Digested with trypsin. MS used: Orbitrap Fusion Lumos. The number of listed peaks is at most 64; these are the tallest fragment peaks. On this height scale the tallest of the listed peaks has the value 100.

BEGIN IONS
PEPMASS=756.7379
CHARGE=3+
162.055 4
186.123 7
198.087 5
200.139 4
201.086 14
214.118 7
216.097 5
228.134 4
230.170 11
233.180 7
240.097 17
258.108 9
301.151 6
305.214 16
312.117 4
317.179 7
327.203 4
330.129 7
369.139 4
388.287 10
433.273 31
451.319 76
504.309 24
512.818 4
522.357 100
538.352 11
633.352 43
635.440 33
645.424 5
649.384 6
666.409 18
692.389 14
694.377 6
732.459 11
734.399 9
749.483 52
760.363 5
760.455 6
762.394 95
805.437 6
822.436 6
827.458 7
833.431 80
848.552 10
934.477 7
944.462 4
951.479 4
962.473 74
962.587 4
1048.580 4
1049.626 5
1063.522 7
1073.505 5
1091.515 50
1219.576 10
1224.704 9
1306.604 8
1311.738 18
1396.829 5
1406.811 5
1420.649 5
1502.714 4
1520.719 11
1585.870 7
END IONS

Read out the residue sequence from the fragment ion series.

The precursor is at m/z 756.7379, its charge is 3+, and its neutral mass is 2267.192 Da.

In the y series, reading runs from the C-terminus and begins at water plus a proton (19.018):
y1 451.319: +432.301 = K(+304.21)
y2 522.357: +71.038 = A
y3 635.440: +113.083 = L/I
y4 749.483: +114.043 = N
y5 848.552: +99.069 = V
y6 962.587: +114.035 = N
y7 1049.626: +87.039 = S
Delta (MH+ - last y): 1218.57 = a gap of unknown composition

Reading the b ions from the N-terminus, with a proton (1.007) as the start:
b1 433.273: +432.266 = Q with the terminal +304.21
b2 504.309: +71.036 = A
b3 633.352: +129.043 = E
b4 762.394: +129.042 = E
b5 833.431: +71.037 = A
b6 962.473: +129.042 = E
b7 1091.515: +129.042 = E
b8 1219.576: +128.061 = Q
b9 1306.604: +87.028 = S
b10 1420.649: +114.045 = N

[+304.2071]-QAEEAEEQSNVNLAK[+304.2071], calculated mass 2267.189 Da, is the peptide that was matched. The mass differences alone cannot distinguish L from I.

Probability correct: 0.99
What each peak is: int NV-28 = 186.123 | int QS-18 = 198.087 | int NL-28 = 200.139 | int AE = 201.086 | int NV = 214.118 | int QS = 216.097 | int NL = 228.134 | int EQ-18 = 240.097 | int EQ = 258.108 | int SNV = 301.151 | intact tag = 305.214 | int AEE-18 = 312.117 | int VNL = 327.203 | int AEE = 330.129 | b1 = 433.273 | y1 = 451.319 | b2 = 504.309 | y2 = 522.357 | b3 = 633.352 | y3 = 635.440 | y4-17 = 732.459 | a4 = 734.399 | y4 = 749.483 | b4 = 762.394 | a5 = 805.437 | b5 = 833.431 | y5 = 848.552 | a6 = 934.477 | b6-18 = 944.462 | b6 = 962.473 | y6 = 962.587 | y7 = 1049.626 | a7 = 1063.522 | b7-18 = 1073.505 | b7 = 1091.515 | b8 = 1219.576 | b9 = 1306.604 | b10 = 1420.649